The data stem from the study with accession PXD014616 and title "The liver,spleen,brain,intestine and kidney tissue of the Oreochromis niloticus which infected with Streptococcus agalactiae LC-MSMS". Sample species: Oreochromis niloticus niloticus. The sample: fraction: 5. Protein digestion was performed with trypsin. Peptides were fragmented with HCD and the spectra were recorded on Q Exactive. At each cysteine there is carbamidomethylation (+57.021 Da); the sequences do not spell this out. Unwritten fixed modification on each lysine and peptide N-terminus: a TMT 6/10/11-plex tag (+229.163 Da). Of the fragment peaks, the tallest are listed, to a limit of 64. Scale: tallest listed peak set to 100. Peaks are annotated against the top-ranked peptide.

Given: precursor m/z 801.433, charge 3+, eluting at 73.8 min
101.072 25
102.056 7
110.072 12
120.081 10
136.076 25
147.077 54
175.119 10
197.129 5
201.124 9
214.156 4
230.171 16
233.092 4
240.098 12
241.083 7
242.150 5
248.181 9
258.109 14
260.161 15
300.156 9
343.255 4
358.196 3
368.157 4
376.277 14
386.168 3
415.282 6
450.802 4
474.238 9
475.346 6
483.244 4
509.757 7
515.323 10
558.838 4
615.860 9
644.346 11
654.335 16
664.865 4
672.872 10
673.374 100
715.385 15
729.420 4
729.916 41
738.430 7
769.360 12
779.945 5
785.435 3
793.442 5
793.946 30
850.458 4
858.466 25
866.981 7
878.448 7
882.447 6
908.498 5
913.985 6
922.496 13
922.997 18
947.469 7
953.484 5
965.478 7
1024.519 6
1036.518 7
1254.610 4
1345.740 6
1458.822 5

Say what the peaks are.
147.08 (y1); 260.16 (y2); 415.28 (b3++); 450.80 (b4++); 515.32 (b5++); 558.84 (b6++); 615.86 (b7++); 1345.74 (b8); 673.37 (b8++); 1458.82 (b9); 729.92 (b9++); 793.95 (b10++); 858.47 (b11++); 922.50 (b12++); 242.15 (y2-H2O); 664.87 (b8-NH3++); 785.44 (b10-NH3++); 913.99 (b12-NH3++); 240.10 (int. QE-H2O); 258.11 (int. QE); 300.16 (int. IAD); 368.16 (int. QEQ-H2O); 386.17 (int. QEQ); 101.07 (Q immonium); 102.06 (E immonium); 230.17 (cleaved tag); 923.00 (b12++ iso1)

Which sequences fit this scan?
KLEAESNDLQEQIADLQ (confidence 0.99)